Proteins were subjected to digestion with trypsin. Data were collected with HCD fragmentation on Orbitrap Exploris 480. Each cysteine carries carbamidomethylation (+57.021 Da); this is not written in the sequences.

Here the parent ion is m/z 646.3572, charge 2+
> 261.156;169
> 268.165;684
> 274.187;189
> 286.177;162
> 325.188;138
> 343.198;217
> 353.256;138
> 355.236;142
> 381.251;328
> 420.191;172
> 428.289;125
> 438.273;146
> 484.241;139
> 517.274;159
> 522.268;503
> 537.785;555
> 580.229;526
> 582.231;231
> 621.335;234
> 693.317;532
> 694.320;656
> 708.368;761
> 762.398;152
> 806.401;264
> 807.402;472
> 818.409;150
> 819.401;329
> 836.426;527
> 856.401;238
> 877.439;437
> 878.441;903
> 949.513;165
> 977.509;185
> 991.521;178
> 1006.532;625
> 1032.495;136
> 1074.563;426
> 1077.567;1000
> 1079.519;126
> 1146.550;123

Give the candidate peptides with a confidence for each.
- TLAGLQSVGGFGGK (fairly confident)

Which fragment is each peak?
261.16	y3
268.17	b3-18
286.18	b3
325.19	b4-18
343.20	b4
355.24	int LAGL
438.27	b5-18
522.27	y6
621.34	y7
708.37	y8
818.41	y9-18
819.40	y9-17
836.43	y9
949.51	y10
1006.53	y11
1077.57	y12
Probably mixed in: SEPVAIIGMGCR, charge 2, m/z 645.32; its peaks: b5 484.24, y5 580.23, y6 693.32, y7 806.40, y8 877.44